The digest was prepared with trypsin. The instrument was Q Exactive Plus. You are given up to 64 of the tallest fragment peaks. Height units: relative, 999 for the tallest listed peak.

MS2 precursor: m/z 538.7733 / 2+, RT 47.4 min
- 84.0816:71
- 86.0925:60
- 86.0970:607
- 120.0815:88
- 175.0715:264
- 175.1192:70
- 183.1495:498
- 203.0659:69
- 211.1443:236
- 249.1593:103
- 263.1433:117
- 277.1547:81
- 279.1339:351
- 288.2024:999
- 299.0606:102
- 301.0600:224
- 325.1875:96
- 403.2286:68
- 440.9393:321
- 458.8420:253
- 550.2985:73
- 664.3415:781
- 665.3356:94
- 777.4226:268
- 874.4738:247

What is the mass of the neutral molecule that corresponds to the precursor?
Applying (m/z − 1.00728) × 2 yields 1075.532 Da.

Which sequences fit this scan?
DSPINFDIR
Estimated probability: 0.99

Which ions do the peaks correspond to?
86.0970 is imm(L/I); 120.0815 is imm(F); 175.0715 is a2; 175.1192 is y1; 183.1495 is int. PI-CO; 203.0659 is b2; 211.1443 is int. PI; 288.2024 is y2; 325.1875 is int. PIN; 403.2286 is y3; 550.2985 is y4; 664.3415 is y5; 777.4226 is y6; 874.4738 is y7